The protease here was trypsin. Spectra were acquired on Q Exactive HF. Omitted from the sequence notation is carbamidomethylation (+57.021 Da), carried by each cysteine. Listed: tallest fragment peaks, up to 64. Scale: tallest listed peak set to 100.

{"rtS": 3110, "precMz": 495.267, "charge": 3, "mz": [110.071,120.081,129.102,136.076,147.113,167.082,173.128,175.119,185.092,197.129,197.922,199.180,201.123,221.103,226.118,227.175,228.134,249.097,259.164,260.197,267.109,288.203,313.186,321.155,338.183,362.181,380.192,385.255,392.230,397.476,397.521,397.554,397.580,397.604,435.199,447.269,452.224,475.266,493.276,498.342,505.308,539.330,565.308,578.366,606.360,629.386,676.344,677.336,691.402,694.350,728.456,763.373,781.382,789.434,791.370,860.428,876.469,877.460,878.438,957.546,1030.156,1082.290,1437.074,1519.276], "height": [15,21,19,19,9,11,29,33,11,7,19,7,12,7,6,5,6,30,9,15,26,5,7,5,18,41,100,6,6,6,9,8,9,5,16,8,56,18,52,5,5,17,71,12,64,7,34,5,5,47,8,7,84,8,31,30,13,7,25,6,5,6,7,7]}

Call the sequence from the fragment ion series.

Precursor neutral mass is 1482.779 Da (m/z 495.267, charge state 3+).

The y-ion series, read from the C-terminus, with a start of 19.018 (water plus a proton):
y1 175.119: +156.101 = R
y2 338.183: +163.064 = Y
y3 452.224: +114.041 = N
y4 565.308: +113.084 = L/I
y5 694.350: +129.042 = E
y6 781.382: +87.032 = S
y7 878.438: +97.056 = P
MH+ minus the last y ion: 605.35 = a gap, left open

The b ladder begins at 1.007 (a proton) and is read from the N-terminus:
b2 267.109: +266.102 = a gap consistent with E + H
b3 380.192: +113.083 = L/I
b4 493.276: +113.084 = L/I
b5 606.360: +113.084 = L/I

Combined: (266.102 Da)LLLPSELNYR. These steps give only the mass of each gap. L is written for L/I.

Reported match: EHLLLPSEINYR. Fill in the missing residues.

The gap of 266.102 is EH, calculated 266.102.
The peptide's calculated mass is 1482.783 Da.

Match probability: 0.99
Ion assignments:
m/z 110.071: H immonium
m/z 136.076: Y immonium
m/z 167.082: int. PS-18
m/z 175.119: y1
m/z 185.092: int. PS
m/z 199.180: int. LL-28
m/z 227.175: int. LL
m/z 228.134: int. IN
m/z 249.097: b2-18
m/z 267.109: b2
m/z 321.155: y2-17
m/z 338.183: y2
m/z 362.181: b3-18
m/z 380.192: b3
m/z 435.199: y3-17
m/z 452.224: y3
m/z 475.266: b4-18
m/z 493.276: b4
m/z 565.308: y4
m/z 578.366: a5
m/z 606.360: b5
m/z 676.344: y5-18
m/z 694.350: y5
m/z 763.373: y6-18
m/z 781.382: y6
m/z 860.428: y7-18
m/z 878.438: y7